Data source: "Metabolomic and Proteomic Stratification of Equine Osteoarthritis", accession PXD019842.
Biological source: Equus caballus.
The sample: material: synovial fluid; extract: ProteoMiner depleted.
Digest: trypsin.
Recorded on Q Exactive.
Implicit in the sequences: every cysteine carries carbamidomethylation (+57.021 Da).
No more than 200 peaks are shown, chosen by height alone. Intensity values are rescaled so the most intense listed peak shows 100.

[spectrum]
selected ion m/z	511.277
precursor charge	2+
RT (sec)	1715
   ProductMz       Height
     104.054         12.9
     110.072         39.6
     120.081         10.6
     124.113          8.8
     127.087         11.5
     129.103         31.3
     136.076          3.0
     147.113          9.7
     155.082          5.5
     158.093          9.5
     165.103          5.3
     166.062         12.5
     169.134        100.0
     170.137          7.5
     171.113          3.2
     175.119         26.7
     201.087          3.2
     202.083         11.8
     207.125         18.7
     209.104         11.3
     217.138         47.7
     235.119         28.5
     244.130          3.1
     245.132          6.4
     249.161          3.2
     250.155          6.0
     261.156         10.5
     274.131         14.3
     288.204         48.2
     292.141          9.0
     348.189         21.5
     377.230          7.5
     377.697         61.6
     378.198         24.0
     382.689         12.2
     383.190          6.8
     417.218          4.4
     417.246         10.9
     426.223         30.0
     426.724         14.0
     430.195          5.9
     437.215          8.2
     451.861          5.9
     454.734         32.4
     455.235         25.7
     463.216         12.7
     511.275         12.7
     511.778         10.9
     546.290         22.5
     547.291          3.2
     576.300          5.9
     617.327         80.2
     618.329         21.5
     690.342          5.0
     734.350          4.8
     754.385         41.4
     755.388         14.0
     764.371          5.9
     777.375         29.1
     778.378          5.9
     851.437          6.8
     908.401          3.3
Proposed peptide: LGPHAEELR (secure)
Chemical formula: C44H72N14O14
Monoisotopic mass: 1020.5352 Da
Intensity explained: 60%
Backbone bonds with an ion: 8 of 8
Protein match: Apolipoprotein A-IV (APOA4, F6RZ27)
Taxon: Equus caballus
Order not fixed by the main ion series: none
Peak labels:
H immonium 110.07
internal GP-CO 127.09
internal GP 155.08
y1-NH3 158.09
b2 171.11
y1 175.12
internal AE 201.09
internal PH-CO 207.13
internal HA 209.10
internal PH 235.12
b3-H2O 250.16
y2 288.20
internal GPH 292.14
y6++ 377.70
y6++ isotope 378.20
y7-H2O++ 417.22
y3 417.25
y7++ 426.22
y7++ isotope 426.72
y8++ 454.73
y8++ isotope 455.24
p++ 511.28
p++ isotope 511.78
y4 546.29
y4 isotope 547.29
y5 617.33
y5 isotope 618.33
b7 734.35
y6 754.39
y6 isotope 755.39
y7 851.44
Probable second peptide in the scan: LMSNLDSNK [z=2] - y1 147.11, b2 245.13, y2 261.16, y3 348.19, y4 463.22, y5 576.30, y6 690.34, y7 777.38